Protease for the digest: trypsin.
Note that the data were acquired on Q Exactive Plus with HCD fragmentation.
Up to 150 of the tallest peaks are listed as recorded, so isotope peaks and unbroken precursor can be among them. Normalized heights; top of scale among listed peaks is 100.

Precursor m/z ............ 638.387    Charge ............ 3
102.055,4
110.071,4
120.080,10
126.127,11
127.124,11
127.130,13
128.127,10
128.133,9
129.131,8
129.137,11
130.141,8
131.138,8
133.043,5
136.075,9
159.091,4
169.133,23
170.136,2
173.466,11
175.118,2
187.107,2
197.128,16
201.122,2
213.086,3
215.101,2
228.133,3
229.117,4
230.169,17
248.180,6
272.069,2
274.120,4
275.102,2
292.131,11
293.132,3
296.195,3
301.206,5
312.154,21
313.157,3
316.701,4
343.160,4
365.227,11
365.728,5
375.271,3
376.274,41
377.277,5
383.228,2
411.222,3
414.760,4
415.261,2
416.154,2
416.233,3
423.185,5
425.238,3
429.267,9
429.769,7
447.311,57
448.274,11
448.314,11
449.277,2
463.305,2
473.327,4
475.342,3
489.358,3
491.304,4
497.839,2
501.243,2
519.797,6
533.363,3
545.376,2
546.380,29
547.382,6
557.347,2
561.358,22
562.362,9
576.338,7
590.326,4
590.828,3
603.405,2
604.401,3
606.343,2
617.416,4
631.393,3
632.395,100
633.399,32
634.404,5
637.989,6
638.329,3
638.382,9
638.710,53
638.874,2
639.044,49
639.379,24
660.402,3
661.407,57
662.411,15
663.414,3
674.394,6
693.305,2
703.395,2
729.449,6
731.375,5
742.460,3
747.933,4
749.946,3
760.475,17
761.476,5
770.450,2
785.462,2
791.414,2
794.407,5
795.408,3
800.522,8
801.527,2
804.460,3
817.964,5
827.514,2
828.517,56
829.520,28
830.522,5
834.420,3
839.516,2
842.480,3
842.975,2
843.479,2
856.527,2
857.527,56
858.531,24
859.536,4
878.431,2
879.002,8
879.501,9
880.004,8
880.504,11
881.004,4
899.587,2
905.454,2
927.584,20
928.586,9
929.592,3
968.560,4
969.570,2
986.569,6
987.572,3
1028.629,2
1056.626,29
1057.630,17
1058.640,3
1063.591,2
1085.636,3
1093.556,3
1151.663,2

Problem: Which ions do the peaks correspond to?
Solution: immonium E = 102.055, immonium F = 120.080, tag reporter = 126.127, tag reporter = 127.124, tag reporter = 127.130, tag reporter = 128.127, tag reporter = 128.133, tag reporter = 129.131, tag reporter = 129.137, tag reporter = 130.141, tag reporter = 131.138, int(PV-CO) = 169.133, int(PV-CO) iso1 = 170.136, int(VD-CO) = 187.107, int(PV) = 197.128, int(VE-CO) = 201.122, int(VD) = 215.101, int(VE) = 229.117, cleaved tag = 230.169, int(PVV) = 296.195, b1+ = 301.206, int(PVD) = 312.154, int(PVD) iso1 = 313.157, y1+ = 376.274, y1+ iso1 = 377.277, int(PVDV) = 411.222, int(PVVE) = 425.238, y6++ = 429.267, y6++ iso1 = 429.769, y2+ = 447.311, b2+ = 448.274, y2+ iso1 = 448.314, b2+ iso1 = 449.277, a3+ = 533.363, y3+ = 546.380, y3+ iso1 = 547.382, b3+ = 561.358, b3+ iso1 = 562.362, a4+ = 604.401, b4+ = 632.395, b4+ iso1 = 633.399, b4+ iso2 = 634.404, y4+ = 661.407, y4+ iso1 = 662.411, y4+ iso2 = 663.414, b5+ = 729.449, y5-H2O+ = 742.460, y5+ = 760.475, y5+ iso1 = 761.476, a6+ = 800.522, a6+ iso1 = 801.527, b6+ = 828.517, b6+ iso1 = 829.520, b6+ iso2 = 830.522, y6-H2O+ = 839.516, y6+ = 857.527, y6+ iso1 = 858.531, y6+ iso2 = 859.536, a7+ = 899.587, b7+ = 927.584, b7+ iso1 = 928.586, b7+ iso2 = 929.592, y7-H2O+ = 968.560, y7-H2O+ iso1 = 969.570, y7+ = 986.569, y7+ iso1 = 987.572, a8+ = 1028.629, b8+ = 1056.626, b8+ iso1 = 1057.630, b8+ iso2 = 1058.640, y8+ = 1085.636

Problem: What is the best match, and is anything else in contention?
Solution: [+229.1629]-AFLAPVVEPVDVAK[+229.1629]
How sure: high